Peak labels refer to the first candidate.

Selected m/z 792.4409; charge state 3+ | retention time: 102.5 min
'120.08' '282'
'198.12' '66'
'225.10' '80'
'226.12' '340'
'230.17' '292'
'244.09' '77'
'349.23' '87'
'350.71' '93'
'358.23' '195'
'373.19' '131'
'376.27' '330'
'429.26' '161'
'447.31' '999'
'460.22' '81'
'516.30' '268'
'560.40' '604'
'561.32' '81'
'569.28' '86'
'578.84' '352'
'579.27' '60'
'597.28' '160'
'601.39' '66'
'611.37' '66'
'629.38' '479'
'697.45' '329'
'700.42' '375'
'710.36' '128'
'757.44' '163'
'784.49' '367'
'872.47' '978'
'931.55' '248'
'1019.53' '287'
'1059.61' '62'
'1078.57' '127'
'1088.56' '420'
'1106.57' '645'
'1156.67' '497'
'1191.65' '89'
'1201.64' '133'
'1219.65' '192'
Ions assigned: y1 = 376.27, y2 = 447.31, y3 = 560.40, y4 = 697.45, y4++ = 349.23, y5 = 784.49, y6 = 931.55, y7 = 1059.61, y8 = 1156.67, y8++ = 578.84, b1 = 358.23, b2 = 429.26, b3 = 516.30, b4 = 629.38, b5 = 700.42, b6 = 757.44, b7 = 872.47, b8 = 1019.53, b9 = 1106.57, b10 = 1219.65, b4-H2O = 611.37, b9-H2O = 1088.56, b10-H2O = 1201.64, a4 = 601.39, a9 = 1078.57, a10 = 1191.65, PQ-CO internal = 198.12, SH internal = 225.10, PQ internal = 226.12, AGD internal = 244.09, PQF internal = 373.19, PQFS internal = 460.22, PQFSH internal = 597.28, PQFSHI internal = 710.36, imm F = 120.08, intact tag = 230.17
Best hit: [TMT6plex]-QASLAGDFSIPQFSHIAK[TMT6plex]
Conf.: secure, 99%
Elemental formula: C103[13C]8H173N25[15N]2O30
Precursor error: -1.8 ppm
Share of listed intensity explained: 97%
Bond coverage: 17 of 17
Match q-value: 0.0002
Neutral mass: 2374.301 Da
Order not fixed by the main ion series: none

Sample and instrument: The sample was obtained from Drosophila melanogaster. Experimental condition: run type: fraction series; strain: w1118; material: thorax (skeletal muscle), male; mixed conditions: age 1 week and 8 weeks; fraction: 1. The protein sample was treated with trypsin for digestion. Precursors were fragmented using HCD; instrument: Orbitrap Fusion.